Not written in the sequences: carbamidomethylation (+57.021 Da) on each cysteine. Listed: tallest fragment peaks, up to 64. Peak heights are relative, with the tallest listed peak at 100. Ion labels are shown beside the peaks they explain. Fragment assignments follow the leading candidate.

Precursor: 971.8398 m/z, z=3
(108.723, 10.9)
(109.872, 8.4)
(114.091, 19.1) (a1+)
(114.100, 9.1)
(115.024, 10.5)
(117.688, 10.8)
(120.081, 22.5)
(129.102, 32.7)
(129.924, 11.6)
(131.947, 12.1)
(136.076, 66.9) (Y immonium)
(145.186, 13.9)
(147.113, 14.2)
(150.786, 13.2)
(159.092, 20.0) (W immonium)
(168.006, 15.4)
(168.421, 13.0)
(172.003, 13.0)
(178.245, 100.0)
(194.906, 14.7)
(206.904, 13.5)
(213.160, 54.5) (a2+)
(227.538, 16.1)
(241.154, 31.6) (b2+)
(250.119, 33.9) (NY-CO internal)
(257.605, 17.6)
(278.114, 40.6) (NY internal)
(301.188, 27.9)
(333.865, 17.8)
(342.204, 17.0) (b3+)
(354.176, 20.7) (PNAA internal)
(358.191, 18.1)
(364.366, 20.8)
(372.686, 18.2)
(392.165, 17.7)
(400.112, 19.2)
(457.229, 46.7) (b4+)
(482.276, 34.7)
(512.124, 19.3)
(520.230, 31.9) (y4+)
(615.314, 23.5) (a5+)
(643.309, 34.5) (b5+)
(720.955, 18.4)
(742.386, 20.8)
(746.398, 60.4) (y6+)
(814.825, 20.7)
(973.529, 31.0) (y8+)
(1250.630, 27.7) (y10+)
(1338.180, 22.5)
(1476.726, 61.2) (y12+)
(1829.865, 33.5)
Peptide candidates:
1. [Acetyl]-VVTDWVTIKPNAAPENYNILICGQR (40%)
2. something else (60%)

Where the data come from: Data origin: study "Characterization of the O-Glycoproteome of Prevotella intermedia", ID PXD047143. Sample organism: Prevotella intermedia ATCC 25611 = DSM 20706. Sample details: strain: ATCC 25611. Protease for the digest: trypsin. Note that the instrument was Orbitrap Fusion Lumos.